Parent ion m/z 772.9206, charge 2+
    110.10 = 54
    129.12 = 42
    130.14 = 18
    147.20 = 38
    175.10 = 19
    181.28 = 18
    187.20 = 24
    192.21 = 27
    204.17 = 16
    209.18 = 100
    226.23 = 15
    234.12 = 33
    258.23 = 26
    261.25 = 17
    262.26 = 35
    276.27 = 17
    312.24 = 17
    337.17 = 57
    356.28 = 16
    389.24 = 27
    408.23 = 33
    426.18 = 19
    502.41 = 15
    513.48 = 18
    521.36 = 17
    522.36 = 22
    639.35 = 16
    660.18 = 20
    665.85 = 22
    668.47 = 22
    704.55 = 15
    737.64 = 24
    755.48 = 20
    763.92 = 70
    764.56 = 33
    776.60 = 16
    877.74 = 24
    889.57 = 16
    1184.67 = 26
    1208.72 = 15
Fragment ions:
| m/z | ion |
|---|---|
| 147.20 | y1 |
| 276.27 | y2 |
| 389.24 | y3 |
| 502.41 | y4 |
| 639.35 | y5 |
| 776.60 | y6 |
| 877.74 | y7 |
| 1208.72 | y10 |
| 737.64 | y12 2+ |
| 209.18 | b2 |
| 337.17 | b3 |
| 408.23 | b4 |
| 521.36 | b5 |
| 668.47 | b6 |
| 522.36 | b9 2+ |
| 129.12 | y1-H2O |
| 258.23 | y2-H2O |
| 660.18 | y11-H2O 2+ |
| 889.57 | b8-NH3 |
| 181.28 | a2 |
| 763.92 | precursor-H2O 2+ |
| 110.10 | imm. H |
Proposed peptides:
1. AHQALFTHHLLEK - 99%
Modified residues: none | Formula: C71H109N21O18 | Precursor error: +0.5 ppm | Matched intensity: 64% | Cleavages seen: 12 of 12 | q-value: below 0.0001 | Residues the ladder does not order: none

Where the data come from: Sample details: organism: Salmonella enterica serovar Typhimurium; material: cells; medium: M9CA medium with glucose. Peptides were generated by digestion with trypsin. The experiment used Orbitrap Fusion Lumos as its mass spectrometer. Fragment m/z values are accurate only to about 0.5.